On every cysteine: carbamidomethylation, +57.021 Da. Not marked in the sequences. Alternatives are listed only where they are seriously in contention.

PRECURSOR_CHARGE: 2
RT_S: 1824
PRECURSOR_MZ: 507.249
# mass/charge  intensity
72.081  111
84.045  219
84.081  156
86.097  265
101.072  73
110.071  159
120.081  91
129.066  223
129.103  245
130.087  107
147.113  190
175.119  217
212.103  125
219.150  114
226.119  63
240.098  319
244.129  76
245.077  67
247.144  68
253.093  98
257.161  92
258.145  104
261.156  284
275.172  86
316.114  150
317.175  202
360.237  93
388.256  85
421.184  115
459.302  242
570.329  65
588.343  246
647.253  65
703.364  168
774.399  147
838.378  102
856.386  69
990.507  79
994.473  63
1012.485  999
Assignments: 147.113 -> y(1) +K, 275.172 -> y(2) +Q, 388.256 -> y(3) +L, 703.364 -> y(6) +DEA, 774.399 -> y(7) +A, 240.098 -> b(2) +(pyro)-QQ, 129.103 -> y(1)-H2O, 130.087 -> y(1)-NH3, 257.161 -> y(2)-H2O, 258.145 -> y(2)-NH3, 570.329 -> y(5)-H2O, 84.045 -> a(1), 212.103 -> a(2), 316.114 -> internal ADE, 84.081 -> imm(K-NH3), 86.097 -> imm(L/I), 101.072 -> imm(Q)
Best candidate: (pyro)-QQADEALQK
Confidence in the match: 99%
Calculated monoisotopic mass: 1012.4825 Da
Matched intensity: 40%
Bond coverage: 5 of 8
From protein: S46 family peptidase (FUT82_12200, A0A0B7GRI3)
Measured neutral mass: 1012.483 Da

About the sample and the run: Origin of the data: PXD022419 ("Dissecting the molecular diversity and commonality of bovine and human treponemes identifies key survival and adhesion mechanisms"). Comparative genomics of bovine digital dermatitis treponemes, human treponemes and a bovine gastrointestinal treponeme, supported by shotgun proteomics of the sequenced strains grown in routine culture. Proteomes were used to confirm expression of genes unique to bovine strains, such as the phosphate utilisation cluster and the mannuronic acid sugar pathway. Conditions of this sample: organism: Treponema phagedenis; material: cell pellet. Digestion protease: trypsin. The instrument used was Q Exactive.